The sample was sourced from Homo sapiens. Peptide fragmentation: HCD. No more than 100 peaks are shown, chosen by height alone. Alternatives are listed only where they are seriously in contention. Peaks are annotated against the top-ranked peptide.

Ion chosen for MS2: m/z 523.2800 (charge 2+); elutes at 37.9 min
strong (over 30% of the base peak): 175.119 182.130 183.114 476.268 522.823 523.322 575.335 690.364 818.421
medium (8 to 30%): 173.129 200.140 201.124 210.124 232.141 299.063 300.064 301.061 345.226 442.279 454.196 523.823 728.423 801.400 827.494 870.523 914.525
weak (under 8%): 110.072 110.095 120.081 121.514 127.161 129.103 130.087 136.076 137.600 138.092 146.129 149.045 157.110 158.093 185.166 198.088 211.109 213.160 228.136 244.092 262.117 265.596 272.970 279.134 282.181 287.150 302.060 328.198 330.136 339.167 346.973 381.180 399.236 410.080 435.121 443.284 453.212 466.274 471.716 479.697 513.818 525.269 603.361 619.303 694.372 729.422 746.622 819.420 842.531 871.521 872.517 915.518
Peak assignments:
157.110,y1-H2O
158.093,y1-NH3
175.119,y1
200.140,a2
210.124,b2-H2O
211.109,b2-NH3
228.136,b2
232.141,y2
244.092,QD internal
328.198,a3
339.167,b3-NH3
345.226,y3
453.212,b4-H2O
454.196,b4-NH3
476.268,y4
575.335,y5
690.364,y6
801.400,y7-NH3
818.421,y7
819.420,y7+i
Possible identities:
1. QVQDVMLGR: 99%
PTMs: none
Elemental formula: C43H76N14O14S
Monoisotopic mass: 1044.5386 Da
Precursor error: +6.5 ppm
Matched intensity: 35%
Bond coverage: 7 of 8
Order not fixed by the main ion series: Q1-V2